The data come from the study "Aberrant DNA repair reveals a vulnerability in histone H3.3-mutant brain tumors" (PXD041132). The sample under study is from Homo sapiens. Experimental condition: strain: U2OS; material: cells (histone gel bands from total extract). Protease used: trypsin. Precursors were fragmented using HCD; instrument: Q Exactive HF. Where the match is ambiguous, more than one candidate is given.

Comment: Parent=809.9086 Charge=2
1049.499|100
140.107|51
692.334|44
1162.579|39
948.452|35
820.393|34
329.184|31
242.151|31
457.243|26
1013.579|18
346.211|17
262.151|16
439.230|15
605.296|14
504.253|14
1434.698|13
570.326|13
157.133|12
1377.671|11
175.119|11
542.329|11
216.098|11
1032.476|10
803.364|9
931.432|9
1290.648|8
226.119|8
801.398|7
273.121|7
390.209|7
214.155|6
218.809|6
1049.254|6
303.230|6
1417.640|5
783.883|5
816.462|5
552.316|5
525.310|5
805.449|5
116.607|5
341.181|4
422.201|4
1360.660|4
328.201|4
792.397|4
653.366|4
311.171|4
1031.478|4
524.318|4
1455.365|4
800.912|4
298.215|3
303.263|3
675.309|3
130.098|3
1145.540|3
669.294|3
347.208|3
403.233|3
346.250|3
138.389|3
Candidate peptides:
1. K[Propionyl]GSQITQQSTNQSR: 0.85
2. another sequence or form: 0.15
Modified residues: propionylation on K1; Molecular formula: C64H111N23O26; Calculated monoisotopic mass: 1617.8071 Da; Matched intensity: 74%; Bonds covered: 13 of 13; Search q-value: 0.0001; Source protein: Cyclin-dependent kinase 9 (CDK9, P50750); Protein positions: 345-358; Organism: Homo sapiens; Observed mass: 1617.803 Da; Stretches of unproven order: none
Peak assignments: y9 1049.499, y6 692.334, y10 1162.579, y8 948.452, y7 820.393, b3 329.184, b2 242.151, b4 457.243, y2 262.151, b4-H2O 439.230, y5 605.296, y4 504.253, y13 1434.698, b5 570.326, a1 157.133, y12 1377.671, y1 175.119, a5 542.329, int(SQ) 216.098, y9-NH3 1032.476, y7-NH3 803.364, y8-NH3 931.432, y11 1290.648, parent-NH3(2+) 801.398, int(GSQ) 273.121, y3 390.209, a2 214.155, b5-H2O 552.316, y12-NH3 1360.660, b6-H2O 653.366, b3-H2O 311.171, parent-H2O(2+) 800.912, y6-NH3 675.309